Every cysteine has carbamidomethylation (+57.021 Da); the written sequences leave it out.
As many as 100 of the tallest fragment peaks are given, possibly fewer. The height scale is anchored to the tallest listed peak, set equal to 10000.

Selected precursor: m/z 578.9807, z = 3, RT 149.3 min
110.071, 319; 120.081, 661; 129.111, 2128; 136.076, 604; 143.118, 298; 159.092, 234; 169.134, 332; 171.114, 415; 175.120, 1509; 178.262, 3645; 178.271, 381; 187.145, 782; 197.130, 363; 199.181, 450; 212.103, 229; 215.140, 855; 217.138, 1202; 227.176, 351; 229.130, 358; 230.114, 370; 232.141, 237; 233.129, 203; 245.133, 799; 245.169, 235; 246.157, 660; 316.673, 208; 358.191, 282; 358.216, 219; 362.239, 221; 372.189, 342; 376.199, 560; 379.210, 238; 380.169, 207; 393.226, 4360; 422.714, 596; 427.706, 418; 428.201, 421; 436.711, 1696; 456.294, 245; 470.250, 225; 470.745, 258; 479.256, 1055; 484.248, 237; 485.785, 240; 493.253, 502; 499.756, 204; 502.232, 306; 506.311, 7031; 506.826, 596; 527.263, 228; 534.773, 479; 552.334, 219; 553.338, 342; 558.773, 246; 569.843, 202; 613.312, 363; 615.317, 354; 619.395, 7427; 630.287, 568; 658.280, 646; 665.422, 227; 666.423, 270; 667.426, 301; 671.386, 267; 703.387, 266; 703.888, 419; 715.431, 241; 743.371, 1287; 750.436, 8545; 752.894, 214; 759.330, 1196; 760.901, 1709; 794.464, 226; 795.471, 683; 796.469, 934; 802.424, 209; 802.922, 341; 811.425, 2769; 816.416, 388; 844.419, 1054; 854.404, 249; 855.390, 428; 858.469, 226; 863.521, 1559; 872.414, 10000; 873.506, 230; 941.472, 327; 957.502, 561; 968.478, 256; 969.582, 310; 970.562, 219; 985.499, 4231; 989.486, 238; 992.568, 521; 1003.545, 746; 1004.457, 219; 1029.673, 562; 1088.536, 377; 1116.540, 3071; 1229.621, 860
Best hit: LTDREQEIMLLFAR (prob. 0.99)
Molecular formula: C76H127N21O23S
Calculated monoisotopic mass: 1733.9134 Da
Matched intensity: 73%
Backbone bonds with an ion: 12 of 13
Protein's organism: Rhizobium etli
Peak assignments: imm(F) 120.081, y1 175.120, a2 187.145, b2-H2O 197.130, internal LL-CO 199.181, b2 215.140, internal IM-CO 217.138, internal LL 227.176, y2-NH3 229.130, internal IM 245.133, y2 246.157, internal IML 358.216, b6 2+ 372.189, y3-NH3 376.199, y3 393.226, b7-H2O 2+ 427.706, b7-NH3 2+ 428.201, b7 2+ 436.711, b8-H2O 2+ 484.248, b8 2+ 493.253, internal QEIM 502.232, y4 506.311, b9 2+ 558.773, b5 615.317, y5 619.395, y11 2+ 703.387, y11 2+ isotope 703.888, b6 743.371, y6 750.436, y12 2+ 760.901, y13-H2O 2+ 802.424, y13-H2O 2+ isotope 802.922, y13 2+ 811.425, a7 844.419, b7-H2O 854.404, b7-NH3 855.390, y7 863.521, b7 872.414, a8 957.502, b8-NH3 968.478, b8 985.499, y8 992.568, b9 1116.540, b10 1229.621

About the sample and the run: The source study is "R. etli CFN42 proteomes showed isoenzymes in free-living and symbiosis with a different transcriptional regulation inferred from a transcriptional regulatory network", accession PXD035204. This sample is of Rhizobium etli CFN 42 origin. Recorded for this sample: strain: CFN42; material: bacteroids from root nodules; setting: symbiosis with Phaseolus vulgaris; time: 18 days post-inoculation. The protease here was trypsin. Acquisition: HCD on LTQ.